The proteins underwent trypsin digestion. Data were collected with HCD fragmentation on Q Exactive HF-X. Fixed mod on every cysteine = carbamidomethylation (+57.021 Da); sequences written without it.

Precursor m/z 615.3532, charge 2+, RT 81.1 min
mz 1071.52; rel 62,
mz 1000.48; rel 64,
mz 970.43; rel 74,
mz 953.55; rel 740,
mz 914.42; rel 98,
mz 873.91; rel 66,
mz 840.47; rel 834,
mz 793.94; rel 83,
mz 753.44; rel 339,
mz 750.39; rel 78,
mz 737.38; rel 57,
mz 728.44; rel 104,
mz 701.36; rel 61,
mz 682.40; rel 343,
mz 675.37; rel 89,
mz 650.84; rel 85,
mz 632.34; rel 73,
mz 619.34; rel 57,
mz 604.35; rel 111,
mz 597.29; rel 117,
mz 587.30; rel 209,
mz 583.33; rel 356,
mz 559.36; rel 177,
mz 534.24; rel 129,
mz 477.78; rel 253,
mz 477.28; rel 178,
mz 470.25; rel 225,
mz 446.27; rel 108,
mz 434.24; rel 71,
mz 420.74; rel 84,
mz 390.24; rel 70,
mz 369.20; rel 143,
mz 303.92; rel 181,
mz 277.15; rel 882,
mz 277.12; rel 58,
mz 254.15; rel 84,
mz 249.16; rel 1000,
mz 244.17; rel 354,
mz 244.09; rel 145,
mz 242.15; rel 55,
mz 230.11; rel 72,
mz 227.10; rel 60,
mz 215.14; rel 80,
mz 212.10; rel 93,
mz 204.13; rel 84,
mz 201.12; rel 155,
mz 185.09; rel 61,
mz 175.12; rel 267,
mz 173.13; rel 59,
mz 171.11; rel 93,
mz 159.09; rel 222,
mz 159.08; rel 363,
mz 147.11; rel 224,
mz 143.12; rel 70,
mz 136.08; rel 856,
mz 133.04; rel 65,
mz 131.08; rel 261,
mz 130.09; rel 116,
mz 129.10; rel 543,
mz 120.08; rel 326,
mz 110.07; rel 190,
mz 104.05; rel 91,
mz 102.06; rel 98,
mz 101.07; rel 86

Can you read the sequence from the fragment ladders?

The precursor at m/z 615.3532, charge 2+, has a neutral mass of 1228.692 Da.

y ions, from the C-terminus, starting at water plus a proton (19.018):
y1 175.12: +156.10 = R
y3 369.20: +194.08 = a gap that fits G + H (order open)
y4 470.25: +101.05 = T
y5 583.33: +113.08 = L/I
y6 682.40: +99.07 = V
y7 753.44: +71.04 = A
y8 840.47: +87.03 = S
y9 953.55: +113.08 = L/I
Gap from the last y ion to MH+: 276.15 = a gap that fits L/I + Y (order open)

In the b series, reading runs from the N-terminus and begins at a proton (1.007):
b2 277.15: +276.14 = a gap that fits L/I + Y (order open)
b3 390.24: +113.09 = L/I
b4 477.28: +87.04 = S

That gives <276.14>LSAVLT<194.08>R; these steps do not settle the rest. L = Leu or Ile.

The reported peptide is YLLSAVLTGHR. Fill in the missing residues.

276.14: YL, 276.147 by calculation
194.08: GH, 194.080 by calculation
The peptide's calculated mass is 1228.693 Da.

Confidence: near certain, 99%
Fragment annotation: 110.07 = imm. H, 136.08 = imm. Y, 143.12 = int(AV-CO), 171.11 = int(AV), 173.13 = int(LS-CO), 175.12 = y1, 201.12 = int(LS), 215.14 = int(LT), 249.16 = a2, 277.15 = b2, 369.20 = y3, 390.24 = b3, 420.74 = y8^2+, 470.25 = y4, 477.28 = b4, 583.33 = y5, 682.40 = y6, 753.44 = y7, 840.47 = y8, 953.55 = y9
Another precursor seems to contribute: SAASYMLFDPK, 2+, precursor 615.30. Ions: 147.11 = y1, 159.08 = b2, 230.11 = b3, 244.17 = y2, 619.34 = y5, 750.39 = y6, 1000.48 = y8, 1071.52 = y9